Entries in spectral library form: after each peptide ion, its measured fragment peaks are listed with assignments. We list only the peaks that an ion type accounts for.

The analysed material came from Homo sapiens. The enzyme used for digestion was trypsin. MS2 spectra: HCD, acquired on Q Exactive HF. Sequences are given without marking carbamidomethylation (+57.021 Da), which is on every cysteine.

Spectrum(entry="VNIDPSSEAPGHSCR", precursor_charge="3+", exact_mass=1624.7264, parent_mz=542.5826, moz=[175.119,186.123,197.092,214.118,357.161,422.182,592.758,616.260,713.313,784.350,913.392,1000.425,1087.458,1184.508], i=[24,13,23,81,17,12,43,12,100,30,12,22,24,12], label=["y1","a2","b2-NH3","b2","y6^2","y3","y11^2","y5","y6","y7","y8","y9","y10","y11"])
P(correct): 99%

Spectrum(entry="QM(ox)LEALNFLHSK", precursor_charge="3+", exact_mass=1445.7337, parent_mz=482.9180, moz=[120.081,129.102,130.086,147.113,234.145,259.074,353.193,371.204,372.159,500.217,518.227,571.254,589.266,631.355,728.376,745.399,929.521], i=[100,47,20,42,20,34,14,40,13,10,11,39,12,28,16,33,11], label=["Imm-F","y1-H2O","y1-NH3","y1","y2","b2-NH3","y3-H2O","y3","b3-NH3","b4-H2O","b4","b5-H2O","b5","y5","y6-NH3","y6","y8"])
P(correct): 99%

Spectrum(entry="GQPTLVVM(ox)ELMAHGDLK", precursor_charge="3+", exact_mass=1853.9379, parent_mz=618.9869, moz=[129.102,130.086,147.113,158.092,169.061,186.087,260.197,294.181,312.192,411.260,432.244,510.329,569.306,580.779,630.308,640.343,679.845,771.382,884.466,1013.513,1096.542,1160.542,1195.617,1259.612,1294.687,1358.682], i=[62,27,71,14,100,90,65,43,51,41,20,12,31,11,19,31,12,38,21,28,21,27,32,21,14,13], label=["y1-H2O","y1-NH3","y1","a2","b2-NH3","b2","y2","internal-PTL-H2O","internal-PTL","internal-PTLV","y4","internal-PTLVV","y5","y10^2","y11^2","y6","y12^2","y7","y8","y9","y10-CH4SO","y10","y11-CH4SO","y11","y12-CH4SO","y12"])
P(correct): 99%

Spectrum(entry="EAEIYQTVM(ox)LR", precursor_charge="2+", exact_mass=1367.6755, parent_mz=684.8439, moz=[136.076,173.092,173.129,175.119,183.076,201.087,201.123,215.139,243.134,288.204,292.130,312.119,330.130,425.204,435.239,443.210,455.227,470.308,534.306,571.357,635.356,699.415,746.392,763.413,862.479,926.476,975.563,1039.562,1104.607], i=[82,35,12,45,46,52,13,29,18,11,12,42,88,17,15,9,10,11,19,28,49,48,10,62,82,100,21,24,11], label=["Imm-Y","a2","internal-TV-CO","y1","b2-H2O","b2","internal-TV","internal-EI-CO","internal-EI","y2","internal-YQ","b3-H2O","b3","b4-H2O","y3","b4","y7-NH3^2","y4-CH4SO","y4","y5-CH4SO","y5","y6-CH4SO","y6-NH3","y6","y7-CH4SO","y7","y8-CH4SO","y8","y9-CH4SO"])
P(correct): 99%

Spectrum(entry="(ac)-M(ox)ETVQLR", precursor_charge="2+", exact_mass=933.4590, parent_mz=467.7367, moz=[158.092,162.058,175.119,190.053,255.098,288.203,399.235,416.261,515.328,598.366,616.378,727.409,745.419], i=[13,15,78,100,7,16,7,27,31,75,34,21,98], label=["y1-NH3","a1","y1","b1","b2-CH4SO","y2","y3-NH3","y3","y4","y5-H2O","y5","y6-H2O","y6"])
P(correct): 99%